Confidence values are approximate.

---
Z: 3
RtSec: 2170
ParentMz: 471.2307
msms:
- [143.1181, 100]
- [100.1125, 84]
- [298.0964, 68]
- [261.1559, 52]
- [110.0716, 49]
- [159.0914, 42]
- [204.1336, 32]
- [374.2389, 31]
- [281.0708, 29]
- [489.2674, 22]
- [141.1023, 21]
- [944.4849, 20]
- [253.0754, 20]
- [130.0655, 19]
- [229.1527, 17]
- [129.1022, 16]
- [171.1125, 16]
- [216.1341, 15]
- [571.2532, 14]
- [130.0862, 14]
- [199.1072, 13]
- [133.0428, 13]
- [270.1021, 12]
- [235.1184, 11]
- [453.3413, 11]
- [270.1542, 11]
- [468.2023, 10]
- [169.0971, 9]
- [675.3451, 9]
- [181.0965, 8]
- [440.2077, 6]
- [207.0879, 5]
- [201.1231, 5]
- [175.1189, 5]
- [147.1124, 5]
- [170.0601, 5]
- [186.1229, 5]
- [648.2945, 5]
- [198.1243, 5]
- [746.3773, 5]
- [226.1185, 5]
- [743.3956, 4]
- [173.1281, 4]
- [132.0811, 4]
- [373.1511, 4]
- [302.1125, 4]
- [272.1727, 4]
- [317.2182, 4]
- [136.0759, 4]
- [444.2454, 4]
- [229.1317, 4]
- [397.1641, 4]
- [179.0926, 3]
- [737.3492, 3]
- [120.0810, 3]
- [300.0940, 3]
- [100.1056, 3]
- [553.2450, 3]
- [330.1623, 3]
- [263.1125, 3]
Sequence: AVC(cam)HPTAWD(cam)LGK (confidence 70%)
What each peak is:
147.11	y1 +K
204.13	y2 +G
317.22	y3 +L
489.27	y4 +D(cam)
675.35	y5 +W
746.38	y6 +A
944.48	y8 +PT
171.11	b2 +AV
468.20	b4 +C(cam)H
737.35	b7 +PTA
129.10	y1-H2O
130.09	y1-NH3
186.12	y2-H2O
648.29	b6-H2O
143.12	a2
440.21	a4
397.16	internal VC(cam)H
110.07	Imm-H
133.04	Imm-C(cam)
159.09	Imm-W

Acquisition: Taxonomy: Homo sapiens. The sample: strain: HEK293T; material: cell lysate; genotype: Flag-ACE2 overexpression; treatment: bait: Flag-ACE2; extract: anti-FLAG M2 immunoprecipitation, whole gel lane. Enzymatic digestion was performed using trypsin. Instrument: Q Exactive HF; fragmentation: HCD.